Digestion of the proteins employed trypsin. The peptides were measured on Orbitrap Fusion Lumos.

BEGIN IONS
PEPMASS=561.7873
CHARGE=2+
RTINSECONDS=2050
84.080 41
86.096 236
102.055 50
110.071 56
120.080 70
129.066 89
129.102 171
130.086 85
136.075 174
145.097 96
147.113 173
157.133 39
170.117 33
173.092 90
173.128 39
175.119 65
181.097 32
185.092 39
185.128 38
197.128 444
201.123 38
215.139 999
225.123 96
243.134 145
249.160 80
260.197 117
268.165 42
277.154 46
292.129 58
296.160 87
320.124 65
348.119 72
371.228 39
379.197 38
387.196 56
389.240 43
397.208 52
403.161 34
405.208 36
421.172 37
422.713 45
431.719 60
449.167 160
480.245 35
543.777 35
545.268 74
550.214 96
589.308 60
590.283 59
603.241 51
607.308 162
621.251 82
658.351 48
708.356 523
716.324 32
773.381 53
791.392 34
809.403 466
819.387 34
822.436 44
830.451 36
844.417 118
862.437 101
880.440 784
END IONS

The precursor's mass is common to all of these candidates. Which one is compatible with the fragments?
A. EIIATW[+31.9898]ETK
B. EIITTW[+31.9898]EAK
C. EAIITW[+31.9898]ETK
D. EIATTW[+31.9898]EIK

D, peptide EIATTW[+31.9898]EIK. Totals of matched b and y ions: 3 for A, 3 for B, 3 for C and 9 for D.

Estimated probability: 90%
Peak labels: immonium K-NH3 84.080, immonium L/I 86.096, a1 102.055, y1-H2O 129.102, y1-NH3 130.086, int. AT-CO 145.097, y1 147.113, int. IA-CO 157.133, int. AT 173.092, int. IA 185.128, a2 215.139, b2-H2O 225.123, b2 243.134, y2 260.197, int. TW[+31.9898]-CO 292.129, b3-H2O 296.160, int. TW[+31.9898] 320.124, int. W[+31.9898]E 348.119, y3-H2O 371.228, y3 389.240, b4-H2O 397.208, int. TTW[+31.9898]-H2O 403.161, y6²⁺ 405.208, int. TTW[+31.9898] 421.172, y7-H2O²⁺ 431.719, int. TW[+31.9898]E 449.167, int. TTW[+31.9898]E 550.214, y4-NH3 590.283, y4 607.308, y5 708.356, b6-H2O 716.324, y6-H2O 791.392, y6 809.403, y7-H2O 862.437, y7 880.440